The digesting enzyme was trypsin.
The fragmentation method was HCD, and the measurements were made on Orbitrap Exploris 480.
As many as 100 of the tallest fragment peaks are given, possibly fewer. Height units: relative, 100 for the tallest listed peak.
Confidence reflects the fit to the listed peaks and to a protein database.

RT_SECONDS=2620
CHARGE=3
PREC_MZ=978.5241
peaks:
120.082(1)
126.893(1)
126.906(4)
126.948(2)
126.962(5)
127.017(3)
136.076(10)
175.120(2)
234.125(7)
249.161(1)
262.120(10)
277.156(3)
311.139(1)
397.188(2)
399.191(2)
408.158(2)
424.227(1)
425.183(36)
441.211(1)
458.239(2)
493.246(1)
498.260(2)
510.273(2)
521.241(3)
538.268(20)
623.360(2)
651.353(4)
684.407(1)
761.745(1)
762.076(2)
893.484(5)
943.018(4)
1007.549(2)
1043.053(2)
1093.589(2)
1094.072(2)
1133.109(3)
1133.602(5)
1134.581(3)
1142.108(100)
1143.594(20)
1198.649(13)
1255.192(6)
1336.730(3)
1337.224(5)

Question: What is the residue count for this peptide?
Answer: It contains 25 residues.

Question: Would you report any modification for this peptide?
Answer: Modifications to report: none.

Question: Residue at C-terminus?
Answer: Arginine, symbol R.

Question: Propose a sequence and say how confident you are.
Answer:
#1 NFYLIPTAEVPVTNLYREEILPGER (very strong, 99%)

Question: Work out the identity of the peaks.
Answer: 1142.108 [y20++], 425.183 [b3], 538.268 [b4], 1198.649 [y21++], 136.076 [immonium Y], 262.120 [b2], 234.125 [a2], 1255.192 [y22++], 1337.224 [y23++ isotope], 1133.602 [y20-NH3++], 893.484 [y15++], 943.018 [y16++], 651.353 [b5], 277.156 [y5-H2O++], 1336.730 [y23++], 521.241 [b4-NH3], 1133.109 [y20-H2O++], 1093.589 [y19++], 1043.053 [y18++], 623.360 [a5], 510.273 [a4], 408.158 [b3-NH3], 498.260 [int PTAEV], 399.191 [int PTAE], 397.188 [a3], 458.239 [y4], 175.120 [y1], 120.082 [immonium F], 441.211 [y4-NH3], 684.407 [y6], 424.227 [int FYL], 311.139 [int FY]

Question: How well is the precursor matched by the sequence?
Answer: m/z (calc) = 978.5184; error = +5.8 ppm.

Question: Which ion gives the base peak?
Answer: The identity of the m/z 1142.108 peak is y20++: the last 20 residues (PTAEVPVTNLYREEILPGER), charge 2+.

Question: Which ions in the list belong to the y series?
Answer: y1, y4, y6, y15, y16, y18, y19, y20, y21, y22 and y23.